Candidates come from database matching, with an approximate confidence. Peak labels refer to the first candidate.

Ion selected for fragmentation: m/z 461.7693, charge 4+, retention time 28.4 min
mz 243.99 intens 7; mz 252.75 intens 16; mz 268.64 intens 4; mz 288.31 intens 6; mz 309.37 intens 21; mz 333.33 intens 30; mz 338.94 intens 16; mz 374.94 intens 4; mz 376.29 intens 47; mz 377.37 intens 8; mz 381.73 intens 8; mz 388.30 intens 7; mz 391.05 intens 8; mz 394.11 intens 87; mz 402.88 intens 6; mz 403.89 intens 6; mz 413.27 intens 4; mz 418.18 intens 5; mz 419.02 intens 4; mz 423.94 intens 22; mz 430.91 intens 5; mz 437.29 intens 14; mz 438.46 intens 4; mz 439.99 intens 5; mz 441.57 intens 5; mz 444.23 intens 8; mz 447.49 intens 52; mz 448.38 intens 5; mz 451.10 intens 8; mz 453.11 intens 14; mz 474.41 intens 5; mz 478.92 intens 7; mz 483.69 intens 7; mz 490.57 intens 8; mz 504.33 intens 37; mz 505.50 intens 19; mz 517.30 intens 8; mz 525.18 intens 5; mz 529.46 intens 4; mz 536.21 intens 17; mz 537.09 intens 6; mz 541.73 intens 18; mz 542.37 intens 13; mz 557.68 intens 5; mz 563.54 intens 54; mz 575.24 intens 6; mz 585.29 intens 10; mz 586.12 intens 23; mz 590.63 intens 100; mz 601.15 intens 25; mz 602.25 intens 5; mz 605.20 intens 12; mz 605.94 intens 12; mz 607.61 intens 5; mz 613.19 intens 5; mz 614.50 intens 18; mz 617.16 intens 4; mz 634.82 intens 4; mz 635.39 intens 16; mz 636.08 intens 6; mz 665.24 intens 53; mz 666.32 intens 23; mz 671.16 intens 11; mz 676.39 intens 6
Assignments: y1 at 376.29, y2 at 504.33, y3²⁺ at 309.37, y8²⁺ at 541.73, y9²⁺ at 590.63, b4 at 437.29, b5 at 536.21, b6 at 665.24, b6²⁺ at 333.33, b7²⁺ at 381.73, b12²⁺ at 614.50, b13²⁺ at 671.16, y1 M+1 at 377.37, b4 M+1 at 438.46, b5 M+1 at 537.09, b6 M+1 at 666.32
Best candidate: HDLAVEPPAPTVLQK[TMT6plex]
Reliability: 0.99
Modifications: a TMT 6/10/11-plex tag on K15
Chemical formula: C81[13C]4H139N20[15N]O24
Monoisotopic mass: 1843.0406 Da
Error: +4.0 ppm
Bond coverage: 7 of 14
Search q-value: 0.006
Protein: Phosphopentomutase (deoB, P0A6K8)
Organism: Escherichia coli
Residues whose order the peaks leave open: H1-A4, P8-V12

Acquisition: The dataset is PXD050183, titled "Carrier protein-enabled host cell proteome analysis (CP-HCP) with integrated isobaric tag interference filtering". The sample was prepared from Escherichia coli. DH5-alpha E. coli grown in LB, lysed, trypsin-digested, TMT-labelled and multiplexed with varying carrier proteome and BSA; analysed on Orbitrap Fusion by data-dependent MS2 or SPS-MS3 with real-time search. The proteins underwent trypsin digestion. Instrument and fragmentation method: Orbitrap Fusion, CID. Fragments were measured at unit resolution, so match them within 0.5 m/z.